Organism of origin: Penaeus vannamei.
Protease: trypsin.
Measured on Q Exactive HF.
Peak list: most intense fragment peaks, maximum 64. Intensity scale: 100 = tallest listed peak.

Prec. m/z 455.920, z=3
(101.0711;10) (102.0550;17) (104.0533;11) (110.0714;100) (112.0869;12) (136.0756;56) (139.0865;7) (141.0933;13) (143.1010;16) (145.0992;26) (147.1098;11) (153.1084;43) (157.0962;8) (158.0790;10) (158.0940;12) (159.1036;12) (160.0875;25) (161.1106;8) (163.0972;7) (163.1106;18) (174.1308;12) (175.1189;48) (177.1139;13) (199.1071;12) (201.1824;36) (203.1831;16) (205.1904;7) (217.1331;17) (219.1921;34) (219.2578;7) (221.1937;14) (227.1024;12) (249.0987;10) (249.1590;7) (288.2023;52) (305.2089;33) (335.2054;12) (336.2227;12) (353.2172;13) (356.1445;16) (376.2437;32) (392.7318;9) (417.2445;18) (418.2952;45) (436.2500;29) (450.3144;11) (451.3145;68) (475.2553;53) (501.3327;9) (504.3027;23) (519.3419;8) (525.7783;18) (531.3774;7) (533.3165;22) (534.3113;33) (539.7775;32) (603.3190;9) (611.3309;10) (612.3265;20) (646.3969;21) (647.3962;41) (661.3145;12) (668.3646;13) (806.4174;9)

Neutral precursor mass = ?
That works out to 1364.738 Da: (m/z − 1.00728) × 3.

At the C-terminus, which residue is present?
R (arginine).

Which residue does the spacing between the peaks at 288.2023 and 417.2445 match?
A residue mass of 129.0426, that of glutamate (E), matches the observed gap of 129.0422.

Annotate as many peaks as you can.
| m/z | ion |
|---|---|
| 475.26 | b5(2+) |
| 288.20 | y2 |
| 175.12 | y1 |
| 539.78 | b6(2+) |
| 436.25 | b1 |
| 417.24 | y3 |
| 102.06 | Imm-E |
| 353.22 | b3(2+) |
| 158.09 | y1-NH3 |
| 661.31 | y5 |
| 112.09 | Imm-R-NH3 |
| 104.05 | Imm-M |

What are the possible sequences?
1. (+304.21)-MLREDELR (prob. 95%)

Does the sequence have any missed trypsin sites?
missed=1; after R3.

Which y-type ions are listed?
y1, y2, y3 and y5.